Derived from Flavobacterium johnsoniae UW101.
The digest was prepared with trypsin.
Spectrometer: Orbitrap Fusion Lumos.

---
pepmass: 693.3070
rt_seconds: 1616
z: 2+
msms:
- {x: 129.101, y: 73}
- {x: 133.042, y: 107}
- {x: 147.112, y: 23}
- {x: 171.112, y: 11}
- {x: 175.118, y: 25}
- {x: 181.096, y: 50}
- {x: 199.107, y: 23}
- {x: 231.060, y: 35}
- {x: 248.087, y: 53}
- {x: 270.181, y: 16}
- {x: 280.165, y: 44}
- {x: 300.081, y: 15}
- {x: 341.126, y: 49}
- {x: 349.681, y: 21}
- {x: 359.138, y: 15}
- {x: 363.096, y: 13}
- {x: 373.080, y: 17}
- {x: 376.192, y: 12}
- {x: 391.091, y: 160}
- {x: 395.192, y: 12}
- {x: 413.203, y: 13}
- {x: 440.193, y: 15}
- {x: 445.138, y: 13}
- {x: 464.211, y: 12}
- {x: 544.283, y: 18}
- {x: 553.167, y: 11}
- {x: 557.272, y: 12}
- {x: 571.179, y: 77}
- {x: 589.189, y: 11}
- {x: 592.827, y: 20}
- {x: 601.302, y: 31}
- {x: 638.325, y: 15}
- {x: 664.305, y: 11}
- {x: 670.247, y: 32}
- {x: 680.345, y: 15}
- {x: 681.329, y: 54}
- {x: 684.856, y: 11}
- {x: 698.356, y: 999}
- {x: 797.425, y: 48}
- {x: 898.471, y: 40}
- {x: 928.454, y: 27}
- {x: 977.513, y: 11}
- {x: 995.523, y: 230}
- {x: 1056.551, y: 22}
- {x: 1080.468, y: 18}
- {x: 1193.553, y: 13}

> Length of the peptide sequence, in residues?
13 residues.

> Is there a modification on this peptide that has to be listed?
Yes. Present: carbamidomethylation on C3.

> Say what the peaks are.
| m/z | ion |
|---|---|
| 133.042 | immonium C(cam) |
| 171.112 | int PT-CO |
| 175.118 | y1 |
| 181.096 | int PT-H2O |
| 199.107 | int PT |
| 231.060 | b2 |
| 341.126 | int C[Carbamidomethyl]PT-H2O |
| 349.681 | y7²⁺ |
| 359.138 | int C[Carbamidomethyl]PT |
| 363.096 | a3 |
| 373.080 | b3-H2O |
| 376.192 | y3 |
| 391.091 | b3 |
| 544.283 | y5 |
| 571.179 | b5-H2O |
| 589.189 | b5 |
| 601.302 | y6 |
| 670.247 | b6-H2O |
| 680.345 | y7-H2O |
| 681.329 | y7-NH3 |
| 698.356 | y7 |
| 797.425 | y8 |
| 898.471 | y9 |
| 977.513 | y10-H2O |
| 995.523 | y10 |

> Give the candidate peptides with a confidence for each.
1. DDC[Carbamidomethyl]PTVPGPASNR - high, 99%

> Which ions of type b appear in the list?
b2, b3 and b5.

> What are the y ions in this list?
y1, y3, y5, y6, y7, y8, y9 and y10.

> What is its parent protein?
OmpA/MotB domain protein (Fjoh_0697, A5FM39), residues 341 to 353.

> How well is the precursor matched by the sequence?
The theoretical m/z is 693.3093, which gives an error of -3.4 ppm.